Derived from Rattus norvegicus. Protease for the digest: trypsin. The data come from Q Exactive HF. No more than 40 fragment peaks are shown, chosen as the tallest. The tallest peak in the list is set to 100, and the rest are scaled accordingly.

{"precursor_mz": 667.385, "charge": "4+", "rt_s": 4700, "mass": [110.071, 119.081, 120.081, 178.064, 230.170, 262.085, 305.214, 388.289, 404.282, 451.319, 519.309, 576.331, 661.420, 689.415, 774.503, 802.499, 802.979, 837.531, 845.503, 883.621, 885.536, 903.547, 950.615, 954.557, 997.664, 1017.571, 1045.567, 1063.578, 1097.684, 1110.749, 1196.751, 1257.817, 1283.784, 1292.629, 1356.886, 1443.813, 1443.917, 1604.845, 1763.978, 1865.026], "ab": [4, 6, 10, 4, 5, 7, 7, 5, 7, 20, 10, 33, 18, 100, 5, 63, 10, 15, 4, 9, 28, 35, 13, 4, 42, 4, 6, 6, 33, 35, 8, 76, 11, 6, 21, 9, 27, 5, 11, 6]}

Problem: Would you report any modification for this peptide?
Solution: The answer is yes: a TMTpro tag on the N-terminus, carbamidomethylation on C7, carbamidomethylation on C8, a TMTpro tag on K14 and a TMTpro tag on K15.

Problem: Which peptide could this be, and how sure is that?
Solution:
#1 [TMTpro]-VDGLLTC[Carbamidomethyl]C[Carbamidomethyl]SVFINK[TMTpro]K[TMTpro] (firm, 99%)

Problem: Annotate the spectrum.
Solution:
451.319 → y1
883.621 → y2
997.664 → y3
1110.749 → y4
1257.817 → y5
1356.886 → y6
1443.917 → y7
1763.978 → y9
1865.026 → y10
404.282 → b1
519.309 → b2
576.331 → b3
689.415 → b4
802.499 → b5
903.547 → b6
1063.578 → b7
885.536 → b6-H2O
1045.567 → b7-H2O
1292.629 → b9-H2O
661.420 → a4
774.503 → a5
262.085 → int(TC[Carbamidomethyl])
120.081 → immonium F
305.214 → intact tag

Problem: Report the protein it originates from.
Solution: N(G),N(G)-dimethylarginine dimethylaminohydrolase 1 (Ddah1, O08557), residues 268 to 282.